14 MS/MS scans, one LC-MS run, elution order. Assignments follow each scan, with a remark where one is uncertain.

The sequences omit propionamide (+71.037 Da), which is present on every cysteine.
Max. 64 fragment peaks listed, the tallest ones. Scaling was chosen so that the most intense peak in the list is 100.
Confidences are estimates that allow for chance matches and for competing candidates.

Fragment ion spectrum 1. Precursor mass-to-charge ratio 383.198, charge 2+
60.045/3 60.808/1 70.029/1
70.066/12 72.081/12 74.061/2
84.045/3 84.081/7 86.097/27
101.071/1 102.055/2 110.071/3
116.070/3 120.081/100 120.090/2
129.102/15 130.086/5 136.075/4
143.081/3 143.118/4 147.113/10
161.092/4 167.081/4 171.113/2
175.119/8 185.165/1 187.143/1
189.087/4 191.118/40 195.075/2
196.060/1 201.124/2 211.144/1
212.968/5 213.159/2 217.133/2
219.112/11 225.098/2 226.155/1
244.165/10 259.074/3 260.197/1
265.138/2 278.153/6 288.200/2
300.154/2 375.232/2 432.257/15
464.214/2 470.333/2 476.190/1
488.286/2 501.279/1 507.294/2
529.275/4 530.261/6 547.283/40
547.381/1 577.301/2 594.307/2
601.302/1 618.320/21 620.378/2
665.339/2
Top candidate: none found
Observed mass: 764.381 Da

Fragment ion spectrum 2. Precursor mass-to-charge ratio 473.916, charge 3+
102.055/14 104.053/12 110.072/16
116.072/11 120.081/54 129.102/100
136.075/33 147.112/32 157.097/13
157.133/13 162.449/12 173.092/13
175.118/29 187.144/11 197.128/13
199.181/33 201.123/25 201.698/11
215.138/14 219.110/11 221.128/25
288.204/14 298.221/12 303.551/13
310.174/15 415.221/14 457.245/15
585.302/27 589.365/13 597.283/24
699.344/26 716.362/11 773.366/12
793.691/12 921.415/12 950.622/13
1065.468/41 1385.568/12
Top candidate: ILKYEGMGAFYK (confidence 98%)
Bonds covered: 7 of 11
Observed mass: 1418.726 Da
Explained peaks:
mz,ion
102.055,E immonium
104.053,M immonium
120.081,F immonium
129.102,y1-H2O
136.075,Y immonium
147.112,y1
199.181,a2
310.174,y2
457.245,y3
585.302,y5
597.283,y10++
773.366,y7
1065.468,y9

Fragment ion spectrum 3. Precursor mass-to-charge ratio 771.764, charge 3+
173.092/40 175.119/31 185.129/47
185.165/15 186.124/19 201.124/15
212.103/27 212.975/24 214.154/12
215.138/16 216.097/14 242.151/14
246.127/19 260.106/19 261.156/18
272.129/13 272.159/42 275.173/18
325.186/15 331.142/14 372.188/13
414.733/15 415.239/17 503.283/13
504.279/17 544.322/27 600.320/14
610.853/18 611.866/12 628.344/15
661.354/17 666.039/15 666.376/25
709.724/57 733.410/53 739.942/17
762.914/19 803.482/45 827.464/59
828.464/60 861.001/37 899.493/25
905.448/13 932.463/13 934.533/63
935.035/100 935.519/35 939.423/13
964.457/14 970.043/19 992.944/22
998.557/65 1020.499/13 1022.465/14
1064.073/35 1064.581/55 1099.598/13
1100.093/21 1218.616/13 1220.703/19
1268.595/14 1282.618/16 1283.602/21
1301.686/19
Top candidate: not identified
Observed mass: 2312.270 Da

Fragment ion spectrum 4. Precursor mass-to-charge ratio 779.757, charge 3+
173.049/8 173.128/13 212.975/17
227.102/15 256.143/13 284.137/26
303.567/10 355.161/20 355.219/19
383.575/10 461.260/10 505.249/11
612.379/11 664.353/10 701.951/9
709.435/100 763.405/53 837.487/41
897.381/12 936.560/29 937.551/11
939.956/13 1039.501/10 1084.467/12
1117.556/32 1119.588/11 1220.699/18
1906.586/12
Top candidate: unassigned
Observed mass: 2336.249 Da

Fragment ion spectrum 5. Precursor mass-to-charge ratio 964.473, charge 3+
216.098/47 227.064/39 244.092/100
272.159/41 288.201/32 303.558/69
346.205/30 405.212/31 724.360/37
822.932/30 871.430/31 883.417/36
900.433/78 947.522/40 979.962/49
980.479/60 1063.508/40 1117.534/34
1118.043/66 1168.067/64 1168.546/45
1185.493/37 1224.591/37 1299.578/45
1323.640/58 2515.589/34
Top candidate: no reliable match
Observed mass: 2890.397 Da

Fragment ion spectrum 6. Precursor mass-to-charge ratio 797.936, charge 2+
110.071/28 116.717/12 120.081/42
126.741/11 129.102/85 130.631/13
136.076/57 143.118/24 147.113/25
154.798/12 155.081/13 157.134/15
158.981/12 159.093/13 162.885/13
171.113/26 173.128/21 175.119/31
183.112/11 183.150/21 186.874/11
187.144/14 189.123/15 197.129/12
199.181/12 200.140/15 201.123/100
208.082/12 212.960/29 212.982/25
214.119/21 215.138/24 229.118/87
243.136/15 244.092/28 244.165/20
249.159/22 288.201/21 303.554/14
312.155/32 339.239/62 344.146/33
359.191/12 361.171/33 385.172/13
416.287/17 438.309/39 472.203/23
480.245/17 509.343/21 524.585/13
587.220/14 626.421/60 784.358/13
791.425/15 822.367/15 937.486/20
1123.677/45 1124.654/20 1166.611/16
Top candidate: DLDQPVDSVPLKVAV (confidence 80%); alternatively something unlisted (confidence 20%)
Observed mass: 1593.857 Da
Explained peaks:
mz,ion
171.113,y2-H2O
189.123,y2
201.123,a2
229.118,b2
312.155,internal PVD
339.239,internal PLK
344.146,b3
416.287,y4
438.309,internal VPLK
472.203,b4
509.343,internal PLKVA
626.421,y6
1123.677,y11

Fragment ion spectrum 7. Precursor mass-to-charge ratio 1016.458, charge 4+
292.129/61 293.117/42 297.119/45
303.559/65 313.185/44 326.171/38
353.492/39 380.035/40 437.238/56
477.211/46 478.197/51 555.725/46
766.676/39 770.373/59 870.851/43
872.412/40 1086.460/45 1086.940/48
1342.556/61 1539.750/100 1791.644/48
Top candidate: none found
Observed mass: 4061.803 Da

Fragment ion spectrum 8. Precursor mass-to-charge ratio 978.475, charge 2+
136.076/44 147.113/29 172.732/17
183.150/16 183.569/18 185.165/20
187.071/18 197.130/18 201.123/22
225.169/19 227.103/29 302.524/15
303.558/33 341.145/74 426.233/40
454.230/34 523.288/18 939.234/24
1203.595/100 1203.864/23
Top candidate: not identified
Observed mass: 1954.935 Da

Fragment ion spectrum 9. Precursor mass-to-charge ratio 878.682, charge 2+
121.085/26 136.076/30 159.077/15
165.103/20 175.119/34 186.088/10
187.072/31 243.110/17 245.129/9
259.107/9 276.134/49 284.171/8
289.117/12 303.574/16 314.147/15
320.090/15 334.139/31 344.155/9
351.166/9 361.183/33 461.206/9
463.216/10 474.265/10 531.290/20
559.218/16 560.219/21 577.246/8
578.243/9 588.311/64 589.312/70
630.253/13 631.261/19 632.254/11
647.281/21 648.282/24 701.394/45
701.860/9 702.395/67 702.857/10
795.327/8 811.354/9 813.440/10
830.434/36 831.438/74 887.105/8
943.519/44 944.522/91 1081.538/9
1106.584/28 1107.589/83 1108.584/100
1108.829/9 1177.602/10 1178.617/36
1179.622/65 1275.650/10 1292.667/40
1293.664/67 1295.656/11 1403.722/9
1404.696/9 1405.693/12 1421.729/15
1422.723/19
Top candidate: unknown
Observed mass: 1755.349 Da

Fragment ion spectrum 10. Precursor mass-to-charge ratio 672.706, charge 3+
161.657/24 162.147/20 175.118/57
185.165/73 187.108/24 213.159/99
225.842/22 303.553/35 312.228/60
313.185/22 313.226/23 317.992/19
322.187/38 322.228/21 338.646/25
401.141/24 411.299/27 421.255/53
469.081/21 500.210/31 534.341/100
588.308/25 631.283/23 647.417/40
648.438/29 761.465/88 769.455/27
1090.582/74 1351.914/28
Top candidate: none found
Observed mass: 2015.096 Da

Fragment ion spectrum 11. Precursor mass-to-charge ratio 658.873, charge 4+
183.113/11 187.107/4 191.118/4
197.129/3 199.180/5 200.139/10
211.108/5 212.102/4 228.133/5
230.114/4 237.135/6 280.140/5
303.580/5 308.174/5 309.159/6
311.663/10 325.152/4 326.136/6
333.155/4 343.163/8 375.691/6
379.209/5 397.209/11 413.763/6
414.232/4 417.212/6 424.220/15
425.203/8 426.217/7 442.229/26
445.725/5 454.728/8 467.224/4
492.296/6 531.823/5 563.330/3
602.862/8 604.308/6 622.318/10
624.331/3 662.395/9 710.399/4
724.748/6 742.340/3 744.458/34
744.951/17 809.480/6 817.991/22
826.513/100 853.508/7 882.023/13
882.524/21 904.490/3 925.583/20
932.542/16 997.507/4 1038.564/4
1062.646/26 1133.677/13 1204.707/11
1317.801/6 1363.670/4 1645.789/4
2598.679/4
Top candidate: unassigned
Observed mass: 2631.463 Da

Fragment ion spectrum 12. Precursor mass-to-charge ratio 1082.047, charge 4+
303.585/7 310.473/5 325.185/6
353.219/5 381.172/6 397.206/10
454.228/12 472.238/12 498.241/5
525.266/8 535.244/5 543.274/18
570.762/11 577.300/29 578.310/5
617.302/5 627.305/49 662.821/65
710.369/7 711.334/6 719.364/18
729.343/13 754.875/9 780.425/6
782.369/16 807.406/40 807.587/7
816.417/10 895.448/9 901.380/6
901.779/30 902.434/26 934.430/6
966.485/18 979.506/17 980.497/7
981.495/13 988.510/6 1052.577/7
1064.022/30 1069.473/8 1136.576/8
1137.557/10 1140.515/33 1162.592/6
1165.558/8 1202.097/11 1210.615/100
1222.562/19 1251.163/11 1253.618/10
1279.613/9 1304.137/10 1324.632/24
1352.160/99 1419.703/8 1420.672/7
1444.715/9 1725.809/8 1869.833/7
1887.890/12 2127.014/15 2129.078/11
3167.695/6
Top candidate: unknown
Observed mass: 4324.159 Da

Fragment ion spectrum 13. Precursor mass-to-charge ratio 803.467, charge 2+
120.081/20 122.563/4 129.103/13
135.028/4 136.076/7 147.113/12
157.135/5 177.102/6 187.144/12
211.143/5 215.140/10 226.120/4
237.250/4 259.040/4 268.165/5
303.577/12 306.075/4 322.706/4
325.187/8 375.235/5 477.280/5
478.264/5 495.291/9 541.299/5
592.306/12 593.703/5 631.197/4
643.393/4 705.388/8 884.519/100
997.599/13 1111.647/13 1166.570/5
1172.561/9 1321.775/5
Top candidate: no reliable match
Observed mass: 1604.919 Da

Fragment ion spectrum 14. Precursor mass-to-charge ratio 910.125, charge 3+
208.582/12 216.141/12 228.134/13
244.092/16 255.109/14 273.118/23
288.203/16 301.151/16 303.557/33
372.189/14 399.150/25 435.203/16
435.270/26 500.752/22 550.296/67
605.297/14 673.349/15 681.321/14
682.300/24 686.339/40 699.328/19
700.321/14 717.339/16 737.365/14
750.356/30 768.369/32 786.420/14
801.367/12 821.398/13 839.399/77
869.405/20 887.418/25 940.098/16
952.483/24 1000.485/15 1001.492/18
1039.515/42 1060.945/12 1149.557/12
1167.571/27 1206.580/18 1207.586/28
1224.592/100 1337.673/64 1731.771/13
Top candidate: unknown
Observed mass: 2727.353 Da

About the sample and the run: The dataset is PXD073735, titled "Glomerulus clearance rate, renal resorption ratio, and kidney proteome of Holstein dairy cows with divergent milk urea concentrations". The specimen is from Bos taurus. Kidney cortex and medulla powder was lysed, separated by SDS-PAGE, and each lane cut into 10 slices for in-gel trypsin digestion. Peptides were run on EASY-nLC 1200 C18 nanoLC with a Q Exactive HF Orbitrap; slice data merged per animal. Recorded for this sample: strain: German Holstein; material: kidney cortex and medulla; medium: total mixed ration, 15% crude protein. Cleaved with trypsin. Analysis was carried out on Q Exactive HF.